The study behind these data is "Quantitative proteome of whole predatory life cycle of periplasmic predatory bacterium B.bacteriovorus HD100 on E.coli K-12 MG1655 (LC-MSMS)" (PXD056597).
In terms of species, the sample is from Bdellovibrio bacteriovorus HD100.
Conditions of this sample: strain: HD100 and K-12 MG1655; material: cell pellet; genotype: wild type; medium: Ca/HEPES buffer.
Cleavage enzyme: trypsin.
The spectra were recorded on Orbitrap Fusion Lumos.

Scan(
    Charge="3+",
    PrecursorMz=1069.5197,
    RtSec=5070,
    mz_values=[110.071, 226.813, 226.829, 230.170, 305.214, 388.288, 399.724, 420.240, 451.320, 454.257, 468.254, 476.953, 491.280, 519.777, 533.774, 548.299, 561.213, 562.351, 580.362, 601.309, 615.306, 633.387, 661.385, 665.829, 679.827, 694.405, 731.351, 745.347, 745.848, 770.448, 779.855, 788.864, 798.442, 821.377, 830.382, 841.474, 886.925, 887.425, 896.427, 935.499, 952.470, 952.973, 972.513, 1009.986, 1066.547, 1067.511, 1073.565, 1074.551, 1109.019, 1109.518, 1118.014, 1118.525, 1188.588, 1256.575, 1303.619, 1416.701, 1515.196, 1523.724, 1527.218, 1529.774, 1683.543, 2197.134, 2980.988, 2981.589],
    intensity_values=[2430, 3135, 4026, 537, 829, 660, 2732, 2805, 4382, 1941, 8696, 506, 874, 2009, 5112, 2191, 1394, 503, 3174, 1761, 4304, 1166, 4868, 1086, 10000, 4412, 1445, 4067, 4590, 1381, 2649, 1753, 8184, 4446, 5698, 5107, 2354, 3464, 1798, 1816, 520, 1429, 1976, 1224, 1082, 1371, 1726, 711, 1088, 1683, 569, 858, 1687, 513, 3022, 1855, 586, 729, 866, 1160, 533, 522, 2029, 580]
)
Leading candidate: (tmtpro)-DAGIHHMYEMSTLIDDTMFNEK(tmtpro) (99%)
PTMs: a TMTpro tag on the N-terminus and a TMTpro tag on K22; Chemical formula: C127[13C]14H218N30[15N]4O44S3; Monoisotopic mass: 3205.5379 Da; Precursor error: -0.2 ppm; Cleavages seen: 21 of 21; Observed mass: 3205.537 Da
Fragment annotation: y1 (451.32) | y2 (580.36) | y3 (694.41) | y4 (841.47) | y5 (972.51) | y6 (1073.57) | y7 (1188.59) | y8 (1303.62) | y9 (1416.70) | y10 (1529.77) | b1 (420.24) | b2 (491.28) | b3 (548.30) | b4 (661.39) | b5 (798.44) | b5^2+ (399.72) | b6 (935.50) | b6^2+ (468.25) | b7 (1066.55) | b7^2+ (533.77) | b8^2+ (615.31) | b9^2+ (679.83) | b10^2+ (745.35) | b11^2+ (788.86) | b14^2+ (952.47) | b15^2+ (1009.99) | b17^2+ (1118.01) | y2-H2O (562.35) | b11-H2O^2+ (779.86) | b12-H2O^2+ (830.38) | b13-H2O^2+ (886.93) | b17-H2O^2+ (1109.02) | a4 (633.39) | a5 (770.45) | internal-HMYE (561.21) | H immonium (110.07) | tag ion (305.21) | b10^2+ iso1 (745.85) | b13-H2O^2+ iso1 (887.43) | b17-H2O^2+ iso1 (1109.52) | b17^2+ iso1 (1118.53)